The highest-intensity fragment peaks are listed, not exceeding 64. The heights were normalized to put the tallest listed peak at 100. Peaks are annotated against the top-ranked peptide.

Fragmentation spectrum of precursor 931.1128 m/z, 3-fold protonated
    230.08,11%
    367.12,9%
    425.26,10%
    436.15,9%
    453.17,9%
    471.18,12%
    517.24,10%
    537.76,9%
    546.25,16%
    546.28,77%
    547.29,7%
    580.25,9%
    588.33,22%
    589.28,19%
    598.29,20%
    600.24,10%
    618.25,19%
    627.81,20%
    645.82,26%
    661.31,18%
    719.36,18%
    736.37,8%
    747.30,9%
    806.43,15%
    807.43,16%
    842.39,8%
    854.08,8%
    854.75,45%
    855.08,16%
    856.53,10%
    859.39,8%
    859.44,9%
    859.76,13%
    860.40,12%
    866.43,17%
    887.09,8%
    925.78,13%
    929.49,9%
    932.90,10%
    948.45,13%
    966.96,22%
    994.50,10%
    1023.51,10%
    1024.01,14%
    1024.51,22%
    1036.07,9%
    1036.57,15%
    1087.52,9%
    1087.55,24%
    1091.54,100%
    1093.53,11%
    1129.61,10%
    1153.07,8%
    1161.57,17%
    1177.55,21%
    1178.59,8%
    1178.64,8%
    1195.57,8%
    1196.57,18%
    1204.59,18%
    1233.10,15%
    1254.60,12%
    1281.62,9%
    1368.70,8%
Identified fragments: 425.26 y3 +HLR, 588.33 y4 +Y, 719.36 y5 +M, 866.43 y6 +F, 994.50 y7 +Q, 1091.54 y8 +P, 546.28 y8^2, 1254.60 y9 +Y, 627.81 y9^2, 966.96 y15^2, 1023.51 y16^2 +L, 1087.55 y17^2 +Q, 1204.59 y19^2 +SF, 1233.10 y20^2 +G, 1281.62 y21^2 +P, 854.75 y21^3, 471.18 b5, 618.25 b6 +F, 859.39 b8 +QL, 537.76 y8-NH3^2, 1195.57 y19-H2O^2, 367.12 b4-NH3, 453.17 b5-H2O, 600.24 b6-H2O, 517.24 internal PGSFQ, 1024.01 y16^2 13C, 1024.51 y16^2 13C2
Best hit: DNPGSFQLTDTFTLYPQFMYHLR
Est. probability: 99%
Theoretical neutral mass: 2790.3112 Da; Error: +1.9 ppm; Share of listed intensity explained: 55%; Bond coverage: 14 of 22; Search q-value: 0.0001; Neutral mass: 2790.317 Da

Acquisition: The sample under study is from Adineta vaga. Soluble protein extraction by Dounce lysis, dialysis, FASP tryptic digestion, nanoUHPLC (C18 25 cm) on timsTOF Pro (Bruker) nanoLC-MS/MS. Recorded for this sample: material: whole animal soluble protein extract. Digest: trypsin. The mass spectrometer used for acquisition was timsTOF Pro.